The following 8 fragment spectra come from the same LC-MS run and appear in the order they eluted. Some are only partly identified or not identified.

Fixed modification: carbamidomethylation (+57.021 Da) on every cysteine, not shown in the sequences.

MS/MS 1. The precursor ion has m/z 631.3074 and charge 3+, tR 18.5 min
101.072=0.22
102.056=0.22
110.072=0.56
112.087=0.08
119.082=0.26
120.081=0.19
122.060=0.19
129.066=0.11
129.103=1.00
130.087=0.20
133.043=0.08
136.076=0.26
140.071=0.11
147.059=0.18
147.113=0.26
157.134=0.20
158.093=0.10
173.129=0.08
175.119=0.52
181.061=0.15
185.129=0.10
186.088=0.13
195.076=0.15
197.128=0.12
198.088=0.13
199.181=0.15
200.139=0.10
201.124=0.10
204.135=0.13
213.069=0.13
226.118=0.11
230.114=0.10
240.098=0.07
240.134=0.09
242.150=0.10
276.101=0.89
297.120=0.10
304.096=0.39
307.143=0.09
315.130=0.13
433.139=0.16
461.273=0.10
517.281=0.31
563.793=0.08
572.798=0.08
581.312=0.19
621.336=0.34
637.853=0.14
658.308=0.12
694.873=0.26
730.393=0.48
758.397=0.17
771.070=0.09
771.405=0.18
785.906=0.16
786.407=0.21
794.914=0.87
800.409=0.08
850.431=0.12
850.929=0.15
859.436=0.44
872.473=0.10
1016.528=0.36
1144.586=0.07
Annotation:
y1 +R: 175.119
y8^2+: 517.281
y9^2+ +Q: 581.312
y10^2+ +I: 637.853
y11^2+ +N: 694.873
y12^2+ +A: 730.393
y13^2+ +E: 794.914
y14^2+ +E: 859.436
b2 +[Carbamyl]-ME: 304.096
b3 +E: 433.139
y1-17: 158.093
y8-17: 1016.528
y9-17: 1144.586
y9-17^2+: 572.798
y13-18^2+: 785.906
y13-17^2+: 786.407
y14-18^2+: 850.431
y14-17^2+: 850.929
a1: 147.059
a2: 276.101
internal VT-28: 173.129
internal AN: 186.088
internal VT: 201.124
internal QP: 226.118
internal IQ: 242.150
internal EAN-18: 297.120
internal EAN: 315.130
Q immonium: 101.072
E immonium: 102.056
R-17 immonium: 112.087
Y immonium: 136.076
Proposed peptide: [Carbamyl]-MEEANIQPNRVTYQR
Confidence in the match: 0.99
Not ruled out: nothing close
Modified residues: carbamylation on the N-terminus; Precursor mass error: -0.1 ppm

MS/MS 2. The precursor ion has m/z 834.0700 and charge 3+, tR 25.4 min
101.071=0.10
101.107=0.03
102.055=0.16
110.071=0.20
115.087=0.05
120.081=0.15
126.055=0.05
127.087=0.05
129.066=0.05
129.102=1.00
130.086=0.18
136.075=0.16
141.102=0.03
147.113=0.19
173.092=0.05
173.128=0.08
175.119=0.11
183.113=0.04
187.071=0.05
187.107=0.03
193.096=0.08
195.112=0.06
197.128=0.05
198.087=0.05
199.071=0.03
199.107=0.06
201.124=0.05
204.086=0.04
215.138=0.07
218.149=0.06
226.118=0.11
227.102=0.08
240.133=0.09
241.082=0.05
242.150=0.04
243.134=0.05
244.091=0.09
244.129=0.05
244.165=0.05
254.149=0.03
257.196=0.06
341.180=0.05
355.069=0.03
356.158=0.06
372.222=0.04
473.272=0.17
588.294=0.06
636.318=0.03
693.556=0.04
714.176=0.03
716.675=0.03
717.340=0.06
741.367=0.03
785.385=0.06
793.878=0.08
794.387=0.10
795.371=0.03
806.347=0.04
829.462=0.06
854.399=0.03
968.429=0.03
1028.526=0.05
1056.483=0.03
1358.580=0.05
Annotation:
y1 +K: 147.113
y2 +A: 218.149
y5 +GPT: 473.272
y6 +D: 588.294
y7 +E: 717.340
y8 +H: 854.399
y9 +N: 968.429
b2 +KK: 257.196
b2^2+: 129.102
b3 +D: 372.222
b9: 1028.526
y1-17: 130.086
y2-17: 201.124
y19-17^2+: 1056.483
a1: 101.107
internal TA: 173.092
internal PT: 199.107
internal EI-28: 215.138
internal EI: 243.134
internal DQ: 244.091
internal KD: 244.129
Q immonium: 101.071
E immonium: 102.055
H immonium: 110.071
F immonium: 120.081
Proposed peptide: KKDQVTAQEIFQ[Deamidated]DNHEDGPTAK
Confidence in the match: 0.30
Not ruled out: KKDQVTAQ[Deamidated]EIFQDNHEDGPTAK 0.20; KKDQVTAQEIFQDNHEDGPTAK isolated at M+1 0.15; KKDQ[Deamidated]VTAQEIFQDNHEDGPTAK 0.10; other 0.25

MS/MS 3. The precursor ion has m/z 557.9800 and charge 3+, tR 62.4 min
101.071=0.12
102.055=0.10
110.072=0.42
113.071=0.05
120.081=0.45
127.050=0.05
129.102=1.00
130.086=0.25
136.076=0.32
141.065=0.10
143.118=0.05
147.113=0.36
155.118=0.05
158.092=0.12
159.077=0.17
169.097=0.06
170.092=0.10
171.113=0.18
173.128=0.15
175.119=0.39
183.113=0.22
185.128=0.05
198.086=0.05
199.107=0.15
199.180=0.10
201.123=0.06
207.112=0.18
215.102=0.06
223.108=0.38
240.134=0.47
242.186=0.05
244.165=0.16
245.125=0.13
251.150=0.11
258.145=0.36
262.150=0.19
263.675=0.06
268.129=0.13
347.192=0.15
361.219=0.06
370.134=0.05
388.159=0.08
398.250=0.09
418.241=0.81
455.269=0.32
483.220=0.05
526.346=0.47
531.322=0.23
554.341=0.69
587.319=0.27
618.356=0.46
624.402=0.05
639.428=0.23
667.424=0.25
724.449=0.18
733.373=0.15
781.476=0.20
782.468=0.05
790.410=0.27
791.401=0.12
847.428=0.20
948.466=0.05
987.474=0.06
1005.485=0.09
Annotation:
y1 +R: 175.119
y2 +S: 262.150
y3 +V: 361.219
y4 +G: 418.241
y5 +L: 531.322
y6 +S: 618.356
y7 +D: 733.373
y8 +G: 790.410
y10 +GT: 948.466
y11 +G: 1005.485
b3 +RLQ: 398.250
b4 +G: 455.269
b5 +V: 554.341
b6 +L: 667.424
b7 +G: 724.449
b8 +G: 781.476
y1-17: 158.092
y2-17: 245.125
y11-18: 987.474
a5: 526.346
a6: 639.428
internal SLG-18: 240.134
internal SLG: 258.145
Q immonium: 101.071
Proposed peptide: RLQGVLGGTGDSLGVSR
Confidence in the match: 0.90
Not ruled out: nothing close
Modified residues: none; Precursor mass error: +7.0 ppm

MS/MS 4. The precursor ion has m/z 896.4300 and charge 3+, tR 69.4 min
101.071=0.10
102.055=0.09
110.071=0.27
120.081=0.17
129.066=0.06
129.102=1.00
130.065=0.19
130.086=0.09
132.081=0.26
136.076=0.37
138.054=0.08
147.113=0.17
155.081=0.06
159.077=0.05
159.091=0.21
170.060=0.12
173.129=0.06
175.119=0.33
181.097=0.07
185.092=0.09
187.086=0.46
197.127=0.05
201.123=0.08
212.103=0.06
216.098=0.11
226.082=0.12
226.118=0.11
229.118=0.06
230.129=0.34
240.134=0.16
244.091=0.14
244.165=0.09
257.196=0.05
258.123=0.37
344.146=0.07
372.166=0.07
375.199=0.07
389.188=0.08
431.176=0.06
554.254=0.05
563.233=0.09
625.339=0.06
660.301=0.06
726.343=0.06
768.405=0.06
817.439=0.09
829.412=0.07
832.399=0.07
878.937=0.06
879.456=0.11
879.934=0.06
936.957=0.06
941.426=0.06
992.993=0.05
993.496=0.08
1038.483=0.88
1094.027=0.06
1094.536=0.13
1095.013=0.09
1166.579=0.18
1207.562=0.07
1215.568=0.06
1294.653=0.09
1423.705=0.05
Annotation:
y1 +R: 175.119
y4 +SYE: 554.254
y6 +TA: 726.343
y8 +SQ: 941.426
y9 +P: 1038.483
y10 +K: 1166.579
y11 +K: 1294.653
y12 +E: 1423.705
y14^2+ +AY: 829.412
y15^2+ +V: 878.937
y17^2+ +LD: 992.993
y19^2+ +SD: 1094.027
y21^2+ +NE: 1215.568
b2 +AW: 258.123
b3 +N: 372.166
a2: 230.129
internal DLD: 344.146
internal SDLD: 431.176
Q immonium: 101.071
E immonium: 102.055
Y immonium: 136.076
W immonium: 159.091
y17^2+ iso1: 993.496
y19^2+ iso1: 1094.536
Proposed peptide: AWNESDLDVAYEKKPSQTASYER
Confidence in the match: 0.90
Not ruled out: nothing close
Modified residues: none; Precursor mass error: +6.4 ppm

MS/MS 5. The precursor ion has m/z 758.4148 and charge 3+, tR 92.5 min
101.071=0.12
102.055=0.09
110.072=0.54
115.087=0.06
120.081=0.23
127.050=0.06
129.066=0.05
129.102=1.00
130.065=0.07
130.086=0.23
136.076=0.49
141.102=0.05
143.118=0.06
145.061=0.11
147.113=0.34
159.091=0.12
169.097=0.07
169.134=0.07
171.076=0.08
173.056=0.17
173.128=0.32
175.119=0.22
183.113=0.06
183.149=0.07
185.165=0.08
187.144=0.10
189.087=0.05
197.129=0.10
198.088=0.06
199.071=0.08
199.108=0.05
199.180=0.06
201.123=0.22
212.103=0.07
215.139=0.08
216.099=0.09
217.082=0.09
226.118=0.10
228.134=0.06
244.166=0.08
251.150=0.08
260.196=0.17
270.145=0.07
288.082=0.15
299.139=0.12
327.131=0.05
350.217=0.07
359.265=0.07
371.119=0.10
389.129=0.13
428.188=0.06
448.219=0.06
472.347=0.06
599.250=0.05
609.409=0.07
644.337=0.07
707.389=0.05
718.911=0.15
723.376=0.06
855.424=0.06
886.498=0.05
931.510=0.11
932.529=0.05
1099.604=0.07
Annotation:
y1 +K: 147.113
y2 +I: 260.196
y3 +V: 359.265
y4 +L: 472.347
y5 +H: 609.409
b2 +DG: 173.056
b3 +D: 288.082
b4 +T: 389.129
y1-18: 129.102
y1-17: 130.086
b4-18: 371.119
a2: 145.061
internal VHL: 350.217
Q immonium: 101.071
H immonium: 110.072
Proposed peptide: DGDTLNQHGIKDGLTVHLVIK
Confidence in the match: 0.90
Not ruled out: nothing close
Modified residues: none; Precursor mass error: +2.2 ppm

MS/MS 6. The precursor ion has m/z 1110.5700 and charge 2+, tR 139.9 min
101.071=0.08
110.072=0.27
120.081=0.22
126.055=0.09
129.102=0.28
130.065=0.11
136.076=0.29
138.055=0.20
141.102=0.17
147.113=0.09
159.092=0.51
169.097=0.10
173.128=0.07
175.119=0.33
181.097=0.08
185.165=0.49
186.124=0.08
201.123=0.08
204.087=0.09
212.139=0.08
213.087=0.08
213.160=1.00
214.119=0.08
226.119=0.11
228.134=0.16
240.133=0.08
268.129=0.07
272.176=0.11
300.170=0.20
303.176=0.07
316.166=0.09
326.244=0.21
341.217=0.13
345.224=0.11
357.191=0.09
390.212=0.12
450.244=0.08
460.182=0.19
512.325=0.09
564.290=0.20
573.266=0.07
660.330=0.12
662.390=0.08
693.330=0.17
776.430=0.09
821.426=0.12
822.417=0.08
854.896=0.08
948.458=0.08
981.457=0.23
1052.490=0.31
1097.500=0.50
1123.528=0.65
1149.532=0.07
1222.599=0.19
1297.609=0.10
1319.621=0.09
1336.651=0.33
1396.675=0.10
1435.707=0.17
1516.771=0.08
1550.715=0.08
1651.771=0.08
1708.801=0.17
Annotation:
y1 +R: 175.119
y2 +Q: 303.176
y3 +F: 450.244
y4 +N: 564.290
y5 +E: 693.330
y6 +K: 821.426
y7 +C: 981.457
y8 +A: 1052.490
y9 +A: 1123.528
y10 +V: 1222.599
y11 +N: 1336.651
y12 +V: 1435.707
y14 +TD: 1651.771
y15 +G: 1708.801
y15^2+: 854.896
b2 +LV: 213.160
b3 +I: 326.244
b4 +W: 512.325
y11-17: 1319.621
a2: 185.165
internal VN-28: 186.124
internal VN: 214.119
internal IW-28: 272.176
internal IW: 300.170
internal IWG: 357.191
internal WGTD: 460.182
Q immonium: 101.071
F immonium: 120.081
W immonium: 159.092
Proposed peptide: LVIWGTDVNVAACKENFQR
Confidence in the match: 0.99
Not ruled out: nothing close
Modified residues: only the fixed ones; Precursor mass error: +4.4 ppm

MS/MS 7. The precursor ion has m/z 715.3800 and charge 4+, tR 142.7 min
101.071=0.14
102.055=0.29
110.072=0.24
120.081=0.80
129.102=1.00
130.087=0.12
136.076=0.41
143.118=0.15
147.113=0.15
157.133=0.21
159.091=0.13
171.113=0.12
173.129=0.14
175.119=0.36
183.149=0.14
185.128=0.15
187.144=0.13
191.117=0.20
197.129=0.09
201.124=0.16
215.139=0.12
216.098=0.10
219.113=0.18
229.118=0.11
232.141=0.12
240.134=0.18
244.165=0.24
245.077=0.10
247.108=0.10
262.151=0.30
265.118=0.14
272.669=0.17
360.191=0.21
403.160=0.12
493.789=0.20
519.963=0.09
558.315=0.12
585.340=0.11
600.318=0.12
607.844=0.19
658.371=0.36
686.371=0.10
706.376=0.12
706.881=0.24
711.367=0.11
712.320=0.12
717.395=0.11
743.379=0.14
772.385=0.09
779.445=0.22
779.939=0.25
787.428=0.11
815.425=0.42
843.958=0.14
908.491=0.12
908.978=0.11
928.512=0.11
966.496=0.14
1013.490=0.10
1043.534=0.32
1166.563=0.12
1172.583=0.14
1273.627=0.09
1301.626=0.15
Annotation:
y1 +R: 175.119
y4^2+ +RVN: 272.669
y8^2+: 493.789
y9^2+ +E: 558.315
y10^2+ +V: 607.844
y11^2+ +T: 658.371
y13^2+ +KN: 779.445
y13^3+: 519.963
y14^2+ +E: 843.958
y15^2+ +E: 908.491
b5: 585.340
b6 +T: 686.371
b7 +E: 815.425
b8 +L: 928.512
b9 +D: 1043.534
b10 +E: 1172.583
b11 +E: 1301.626
b13^2+ +KN: 772.385
y6-17: 743.379
y12-18^2+: 706.376
y12-17^2+: 706.881
a7: 787.428
a11: 1273.627
E immonium: 102.055
Proposed peptide: VSRLETELDEEKNTVELLTDRVNR
Confidence in the match: 0.99
Not ruled out: nothing close
Modified residues: none; Precursor mass error: +4.5 ppm

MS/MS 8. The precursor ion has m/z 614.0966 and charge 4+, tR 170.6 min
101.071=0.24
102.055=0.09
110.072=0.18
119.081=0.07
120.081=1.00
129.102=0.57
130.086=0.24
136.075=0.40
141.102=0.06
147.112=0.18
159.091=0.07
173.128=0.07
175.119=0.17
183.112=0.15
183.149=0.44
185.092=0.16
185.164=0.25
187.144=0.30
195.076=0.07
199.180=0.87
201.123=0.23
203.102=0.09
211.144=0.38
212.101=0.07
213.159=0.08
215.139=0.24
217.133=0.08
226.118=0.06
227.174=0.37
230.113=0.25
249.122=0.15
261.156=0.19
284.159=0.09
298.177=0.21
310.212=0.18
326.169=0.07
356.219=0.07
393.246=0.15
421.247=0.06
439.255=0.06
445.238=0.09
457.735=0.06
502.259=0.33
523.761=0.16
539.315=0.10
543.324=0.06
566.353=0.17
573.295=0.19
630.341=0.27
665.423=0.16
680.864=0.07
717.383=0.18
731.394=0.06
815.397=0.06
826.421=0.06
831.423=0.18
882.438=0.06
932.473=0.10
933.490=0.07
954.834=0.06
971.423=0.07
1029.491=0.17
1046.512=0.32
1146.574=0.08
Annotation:
y1 +K: 147.112
y2 +N: 261.156
y4 +PS: 445.238
y5 +G: 502.259
y7 +SK: 717.383
y8 +N: 831.423
y9 +T: 932.473
y10 +N: 1046.512
y10^2+: 523.761
y11^2+ +V: 573.295
b2 +LL: 227.174
b3 +E: 356.219
b5 +PL: 566.353
b6 +V: 665.423
y1-18: 129.102
y1-17: 130.086
y9-18^2+: 457.735
y10-17: 1029.491
a2: 199.180
internal PLV: 310.212
internal EPLV: 439.255
internal PLVTQ: 539.315
Q immonium: 101.071
E immonium: 102.055
Proposed peptide: LLEPLVTQVTTLVNTNSKGPSNK
Confidence in the match: 0.99
Not ruled out: nothing close
Modified residues: none; Precursor mass error: +1.5 ppm

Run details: Taxon: Homo sapiens. Proteolytic enzyme: trypsin. MS/MS fragmentation: HCD.